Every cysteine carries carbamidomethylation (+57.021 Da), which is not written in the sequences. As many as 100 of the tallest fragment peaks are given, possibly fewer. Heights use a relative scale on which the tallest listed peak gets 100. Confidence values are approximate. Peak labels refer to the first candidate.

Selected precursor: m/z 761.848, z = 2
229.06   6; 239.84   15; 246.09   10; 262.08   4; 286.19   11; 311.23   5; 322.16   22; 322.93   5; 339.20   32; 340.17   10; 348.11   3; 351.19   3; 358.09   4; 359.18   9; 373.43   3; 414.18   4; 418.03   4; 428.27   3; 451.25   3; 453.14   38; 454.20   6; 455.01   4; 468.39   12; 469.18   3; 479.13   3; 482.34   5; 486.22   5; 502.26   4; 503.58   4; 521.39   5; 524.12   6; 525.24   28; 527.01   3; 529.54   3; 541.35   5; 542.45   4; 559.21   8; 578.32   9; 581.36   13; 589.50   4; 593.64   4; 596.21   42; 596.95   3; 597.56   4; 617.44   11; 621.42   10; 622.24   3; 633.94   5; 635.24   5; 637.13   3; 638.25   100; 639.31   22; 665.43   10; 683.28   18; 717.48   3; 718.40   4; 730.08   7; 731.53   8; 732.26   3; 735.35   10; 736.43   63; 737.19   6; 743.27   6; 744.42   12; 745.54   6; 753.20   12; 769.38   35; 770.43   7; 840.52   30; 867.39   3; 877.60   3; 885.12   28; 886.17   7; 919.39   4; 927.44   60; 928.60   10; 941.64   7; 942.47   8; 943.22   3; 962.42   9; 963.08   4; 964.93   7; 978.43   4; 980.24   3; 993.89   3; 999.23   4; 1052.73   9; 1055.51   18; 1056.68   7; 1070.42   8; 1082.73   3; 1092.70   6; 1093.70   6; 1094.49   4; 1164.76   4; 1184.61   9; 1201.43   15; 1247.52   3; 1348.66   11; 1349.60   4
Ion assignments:
- y3, 453.14
- y4, 581.36
- y5, 638.25
- y6, 769.38
- y7, 840.52
- y8, 927.44
- y10, 1055.51
- y11, 1184.61
- b3, 339.20
- b4, 468.39
- b5, 525.24
- b6, 596.21
- b7, 683.28
- b10, 942.47
- b11, 1070.42
- b12, 1201.43
- b13, 1348.66
- y5-NH3, 621.42
- b4-NH3, 451.25
- b6-H2O, 578.32
- b7-H2O, 665.43
- b8-H2O, 736.43
- b9-H2O, 867.39
- a3, 311.23
- y2 or b3-NH3, 322.16
- p-H2O^2, 753.20
- y3+i, 454.20
- y5-NH3+i, 622.24
- y5+i, 639.31
- y6+i, 770.43
- y8+i, 928.60
- y10+i, 1056.68
- b13+i, 1349.60
Best candidate: (pyro)-QQVEGASAMGQMFR
Chance of being right: 99%
Runners-up: -
Calculated mass: 1521.6704 Da; Matched intensity: 64%; Backbone bonds with an ion: 11 of 13; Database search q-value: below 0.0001; From protein: Protein YdgA (ydgA, P77804); Organism: Escherichia coli; Measured neutral mass: 1521.681 Da; Residues whose order the peaks leave open: Q1-V3

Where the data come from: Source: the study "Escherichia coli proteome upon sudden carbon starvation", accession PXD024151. Source organism: Escherichia coli. The sample: material: cells. The proteins had been digested by trypsin. Instrument: LTQ Orbitrap Elite, CID. Fragment tolerance: 0.5 m/z.